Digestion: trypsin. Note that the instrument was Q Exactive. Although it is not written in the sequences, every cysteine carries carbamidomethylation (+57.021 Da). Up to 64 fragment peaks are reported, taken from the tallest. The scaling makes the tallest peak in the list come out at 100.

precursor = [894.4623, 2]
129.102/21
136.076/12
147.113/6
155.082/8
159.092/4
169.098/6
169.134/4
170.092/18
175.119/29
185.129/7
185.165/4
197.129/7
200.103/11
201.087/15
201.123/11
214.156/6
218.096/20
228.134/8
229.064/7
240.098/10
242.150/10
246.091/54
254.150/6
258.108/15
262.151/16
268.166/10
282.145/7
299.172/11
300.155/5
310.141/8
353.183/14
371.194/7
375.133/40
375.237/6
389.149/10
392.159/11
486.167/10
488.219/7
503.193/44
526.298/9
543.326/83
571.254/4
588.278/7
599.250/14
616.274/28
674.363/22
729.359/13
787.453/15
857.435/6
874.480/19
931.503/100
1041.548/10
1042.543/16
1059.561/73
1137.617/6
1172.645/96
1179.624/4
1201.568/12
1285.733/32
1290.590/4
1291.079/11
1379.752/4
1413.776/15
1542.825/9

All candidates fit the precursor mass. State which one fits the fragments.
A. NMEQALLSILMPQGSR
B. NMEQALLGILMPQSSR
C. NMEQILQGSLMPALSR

NMEQILQGSLMPALSR, option C.

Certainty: confident, 99%
Annotation: 175.119: y1, 262.151: y2, 375.237: y3, 543.326: y5, 674.363: y6, 787.453: y7, 874.480: y8, 931.503: y9, 1059.561: y10, 1172.645: y11, 1285.733: y12, 1413.776: y13, 1542.825: y14, 246.091: b2, 375.133: b3, 503.193: b4, 616.274: b5, 729.359: b6, 526.298: y5-NH3, 1041.548: y10-H2O, 1042.543: y10-NH3, 229.064: b2-NH3, 486.167: b4-NH3, 599.250: b5-NH3, 218.096: a2, 588.278: a5, 169.098: internal PA, 185.129: internal AL, 201.123: internal SL, 214.156: internal QI-CO, 240.098: internal EQ-H2O, 242.150: internal QI, 258.108: internal EQ, 299.172: internal LQG, 353.183: internal EQI-H2O, 371.194: internal EQI, 389.149: internal MEQ